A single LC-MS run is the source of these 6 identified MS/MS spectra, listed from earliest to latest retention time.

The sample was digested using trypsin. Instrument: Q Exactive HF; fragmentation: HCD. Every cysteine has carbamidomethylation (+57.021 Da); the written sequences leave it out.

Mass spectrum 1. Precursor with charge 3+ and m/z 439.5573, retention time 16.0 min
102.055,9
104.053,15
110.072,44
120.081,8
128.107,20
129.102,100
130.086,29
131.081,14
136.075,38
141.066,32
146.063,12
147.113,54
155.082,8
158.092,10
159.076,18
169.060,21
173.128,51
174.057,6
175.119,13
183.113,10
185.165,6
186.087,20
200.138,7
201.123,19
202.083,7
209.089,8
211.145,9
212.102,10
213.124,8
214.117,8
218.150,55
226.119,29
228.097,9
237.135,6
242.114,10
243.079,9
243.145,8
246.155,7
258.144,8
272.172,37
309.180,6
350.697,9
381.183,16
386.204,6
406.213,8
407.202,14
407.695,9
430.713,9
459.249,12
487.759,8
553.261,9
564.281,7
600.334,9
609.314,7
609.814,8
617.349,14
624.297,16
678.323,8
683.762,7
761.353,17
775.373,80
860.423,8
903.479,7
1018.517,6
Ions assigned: 147.113 y1 | 218.150 y2 | 553.261 y5 | 624.297 y6 | 761.353 y7 | 381.183 y7 2+ | 860.423 y8 | 430.713 y8 2+ | 186.087 b2 | 129.102 y1-H2O | 130.086 y1-NH3 | 200.138 y2-H2O | 201.123 y2-NH3 | 169.060 b2-NH3 | 158.092 a2 | 386.204 int. NSAI | 110.072 imm H | 136.075 imm Y
Candidate peptides:
  ANSAIVHAGYDAK	probable
Bonds covered: 7 of 12
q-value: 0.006
Residues the ladder does not order: A1-N2, S3-I5, G9-D11

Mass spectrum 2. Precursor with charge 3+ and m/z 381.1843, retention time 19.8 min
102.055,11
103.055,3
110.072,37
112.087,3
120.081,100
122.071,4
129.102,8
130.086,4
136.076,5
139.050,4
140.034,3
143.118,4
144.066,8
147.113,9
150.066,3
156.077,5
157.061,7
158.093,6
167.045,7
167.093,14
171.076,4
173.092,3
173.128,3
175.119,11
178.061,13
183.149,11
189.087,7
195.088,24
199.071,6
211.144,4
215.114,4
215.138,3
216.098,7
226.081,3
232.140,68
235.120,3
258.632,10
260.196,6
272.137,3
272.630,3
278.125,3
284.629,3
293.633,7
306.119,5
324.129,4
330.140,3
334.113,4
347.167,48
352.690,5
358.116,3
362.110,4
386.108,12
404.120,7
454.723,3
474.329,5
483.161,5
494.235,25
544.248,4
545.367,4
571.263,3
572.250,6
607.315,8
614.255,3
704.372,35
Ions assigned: 175.119 y1 | 232.140 y2 | 347.167 y3 | 494.235 y4 | 607.315 y5 | 704.372 y6 | 352.690 y6 2+ | 158.093 y1-NH3 | 215.114 y2-NH3 | 330.140 y3-NH3 | 226.081 b2-H2O | 216.098 a2 | 167.093 int. GH-CO | 183.149 int. PL-CO | 195.088 int. GH | 211.144 int. PL | 235.120 int. HP | 306.119 int. EGH-H2O | 324.129 int. EGH | 102.055 imm E | 110.072 imm H | 112.087 imm R-NH3 | 120.081 imm F
Candidate peptides:
  NEGHPLFDGR	confident
Bonds covered: 6 of 9
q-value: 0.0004
Residues the ladder does not order: N1-H4

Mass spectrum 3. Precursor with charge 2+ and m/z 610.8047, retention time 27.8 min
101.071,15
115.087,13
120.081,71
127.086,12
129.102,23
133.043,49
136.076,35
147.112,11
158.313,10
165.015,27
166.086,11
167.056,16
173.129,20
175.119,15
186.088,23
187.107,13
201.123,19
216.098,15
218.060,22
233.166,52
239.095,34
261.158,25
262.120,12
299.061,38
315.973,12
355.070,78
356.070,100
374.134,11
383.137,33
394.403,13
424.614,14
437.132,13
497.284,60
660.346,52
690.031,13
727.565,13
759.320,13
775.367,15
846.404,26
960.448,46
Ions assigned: 175.119 y1 | 497.284 y4 | 660.346 y5 | 775.367 y6 | 846.404 y7 | 960.448 y8 | 261.158 b2 | 233.166 a2 | 101.071 imm Q | 120.081 imm F | 136.076 imm Y
Candidate peptides:
  LFNADYPPQR	confident
Bonds covered: 6 of 9
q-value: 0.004
Residues the ladder does not order: L1-F2, P7-Q9

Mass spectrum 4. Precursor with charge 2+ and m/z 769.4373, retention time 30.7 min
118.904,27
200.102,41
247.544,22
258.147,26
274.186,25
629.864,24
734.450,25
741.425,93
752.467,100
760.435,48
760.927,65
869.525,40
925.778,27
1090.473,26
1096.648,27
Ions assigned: 274.186 y2 | 741.425 y6 | 869.525 y7 | 1096.648 y9 | 200.102 b2 | 760.435 prec-H2O 2+ | 760.927 prec-NH3 2+
Candidate peptides:
  QALENIKPQIEVR	probable
Bonds covered: 5 of 12
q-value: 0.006
Residues the ladder does not order: Q1-A2, L3-E4, N5-I6, P8-E11, V12-R13

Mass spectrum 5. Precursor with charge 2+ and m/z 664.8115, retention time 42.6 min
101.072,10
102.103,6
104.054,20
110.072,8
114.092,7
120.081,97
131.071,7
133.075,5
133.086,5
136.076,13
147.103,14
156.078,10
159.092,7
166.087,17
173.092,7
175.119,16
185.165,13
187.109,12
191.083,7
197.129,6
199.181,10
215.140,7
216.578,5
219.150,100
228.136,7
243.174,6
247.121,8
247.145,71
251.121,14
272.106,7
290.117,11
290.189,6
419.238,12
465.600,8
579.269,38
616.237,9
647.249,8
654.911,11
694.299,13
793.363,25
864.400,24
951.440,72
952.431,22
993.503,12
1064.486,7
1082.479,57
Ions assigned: 175.119 y1 | 419.238 y3 | 579.269 y4 | 694.299 y5 | 793.363 y6 | 864.400 y7 | 951.440 y8 | 1082.479 y9 | 247.145 b2 | 1064.486 y9-H2O | 219.150 a2 | 272.106 int. MSA-H2O | 290.117 int. MSA | 104.054 imm M | 120.081 imm F
Candidate peptides:
  VFMSAVDCPFR	confident
Bonds covered: 8 of 10
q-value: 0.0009
Residues the ladder does not order: V1-F2, P9-F10

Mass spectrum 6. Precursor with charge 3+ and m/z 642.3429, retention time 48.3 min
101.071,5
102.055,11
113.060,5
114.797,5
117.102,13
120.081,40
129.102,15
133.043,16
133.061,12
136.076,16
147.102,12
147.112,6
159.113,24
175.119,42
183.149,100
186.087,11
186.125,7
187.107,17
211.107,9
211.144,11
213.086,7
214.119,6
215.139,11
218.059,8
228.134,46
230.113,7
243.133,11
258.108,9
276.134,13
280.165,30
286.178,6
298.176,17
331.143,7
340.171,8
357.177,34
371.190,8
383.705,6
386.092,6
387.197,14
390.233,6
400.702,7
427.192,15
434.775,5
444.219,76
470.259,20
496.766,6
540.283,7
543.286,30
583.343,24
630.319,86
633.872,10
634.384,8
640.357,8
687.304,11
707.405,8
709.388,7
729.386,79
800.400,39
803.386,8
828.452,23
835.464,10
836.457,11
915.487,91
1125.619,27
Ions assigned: 175.119 y1 | 387.197 y3 | 444.219 y4 | 543.286 y5 | 630.319 y6 | 729.386 y7 | 828.452 y8 | 915.487 y9 | 1125.619 y11 | 228.134 b2 | 357.177 b3 | 470.259 b4 | 583.343 b5 | 640.357 b6 | 800.400 b7 | 427.192 y4-NH3 | 211.107 b2-NH3 | 159.113 int. SV-CO | 183.149 int. PI-CO | 187.107 int. SV | 211.144 int. PI | 213.086 int. PD | 215.139 int. EI-CO | 218.059 int. GC | 230.113 int. QE-CO | 243.133 int. EI | 258.108 int. QE | 280.165 int. PIS-H2O | 298.176 int. PIS | 331.143 int. LGC | 371.190 int. QEI | 101.071 imm Q | 102.055 imm E | 133.043 imm C(cam)
Candidate peptides:
  VQEILGCPISVVSVGPDR	confident
Bonds covered: 14 of 17
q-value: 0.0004
Residues the ladder does not order: V1-Q2, P8-I9, P16-D17
Likely also present: GKEDPYLVNAGAGFITAAK [z=3] - 147.112 y1 | 186.125 b2 | 390.233 y4 | 707.405 y7 | 803.386 b7 | 835.464 y9